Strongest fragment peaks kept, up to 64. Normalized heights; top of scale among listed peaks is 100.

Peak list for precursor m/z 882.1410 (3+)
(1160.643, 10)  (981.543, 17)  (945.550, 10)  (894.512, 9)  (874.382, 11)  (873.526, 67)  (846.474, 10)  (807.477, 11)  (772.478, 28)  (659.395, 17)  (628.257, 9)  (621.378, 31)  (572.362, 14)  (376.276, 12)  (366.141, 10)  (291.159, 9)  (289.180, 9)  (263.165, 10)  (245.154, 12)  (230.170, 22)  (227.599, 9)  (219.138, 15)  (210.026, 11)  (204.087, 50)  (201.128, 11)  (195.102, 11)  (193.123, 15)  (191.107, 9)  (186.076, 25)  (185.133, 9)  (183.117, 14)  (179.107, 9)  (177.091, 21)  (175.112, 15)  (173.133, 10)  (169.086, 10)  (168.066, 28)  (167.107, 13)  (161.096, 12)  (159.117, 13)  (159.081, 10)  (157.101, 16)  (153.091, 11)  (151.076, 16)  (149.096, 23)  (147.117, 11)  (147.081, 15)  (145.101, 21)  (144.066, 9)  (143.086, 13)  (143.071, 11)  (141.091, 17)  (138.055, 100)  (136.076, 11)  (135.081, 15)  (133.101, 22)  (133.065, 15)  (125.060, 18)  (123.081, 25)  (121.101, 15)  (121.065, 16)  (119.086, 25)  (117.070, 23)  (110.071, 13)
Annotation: 376.276 -> y1 | 621.378 -> y4 | 807.477 -> y6 | 894.512 -> y7 | 981.543 -> y8 | 846.474 -> b6 | 945.550 -> b7 | 1160.643 -> b10 | 230.170 -> intact tag
Peptide: [+229.1629]-ELVSSTVSGAQEM[+15.9949]VSSSVSSAK[+229.1629] (fairly high, 90%)
Modifications: a TMT 6/10/11-plex tag on the N-terminus, oxidation on M13 and a TMT 6/10/11-plex tag on K22 | Elemental formula: C104[13C]8H192N26[15N]2O42S | Theoretical neutral mass: 2643.3679 Da | Explained intensity: 12% | Bond coverage: 8 of 21 | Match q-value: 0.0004 | Species: Mus musculus | Observed mass: 2643.401 Da

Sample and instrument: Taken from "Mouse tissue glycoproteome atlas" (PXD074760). Sample from Mus musculus. This study builds a tissue-resolved N-glycoproteome and proteome atlas of adult male and female C57BL/6N mice across 19 tissues to find sex-linked glycosylation differences. For each tissue, digests from five male and five female mice plus a pooled reference were TMT11plex-labelled, then analysed as HILIC-enriched glycopeptide and unenriched peptide fractions. The enzyme used for digestion was trypsin. Instrument: Orbitrap Exploris 240 (fragmentation by HCD).